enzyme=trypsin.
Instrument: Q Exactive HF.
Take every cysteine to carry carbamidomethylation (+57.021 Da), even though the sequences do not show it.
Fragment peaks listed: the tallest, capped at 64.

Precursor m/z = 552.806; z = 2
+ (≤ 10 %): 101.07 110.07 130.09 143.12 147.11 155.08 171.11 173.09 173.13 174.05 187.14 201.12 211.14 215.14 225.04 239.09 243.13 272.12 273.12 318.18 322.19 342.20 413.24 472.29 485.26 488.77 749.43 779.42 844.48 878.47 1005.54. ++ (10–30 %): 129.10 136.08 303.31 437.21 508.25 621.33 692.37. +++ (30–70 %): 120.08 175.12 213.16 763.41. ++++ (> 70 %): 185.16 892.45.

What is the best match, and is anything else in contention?
VIEAALAFDR
Confidence in the match: confident

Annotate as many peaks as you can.
120.08 → Imm-F
175.12 → y1
185.16 → a2
213.16 → b2
215.14 → internal IE-CO
243.13 → internal IE
272.12 → internal EAA
273.12 → y2-NH3
342.20 → b3
413.24 → b4
437.21 → y3
508.25 → y4
621.33 → y5
692.37 → y6
763.41 → y7
892.45 → y8
1005.54 → y9

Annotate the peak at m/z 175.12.
At m/z 175.12: y1, corresponding to the last residue (R), charge 1+.

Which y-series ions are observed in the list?
y1, y3, y4, y5, y6, y7, y8 and y9.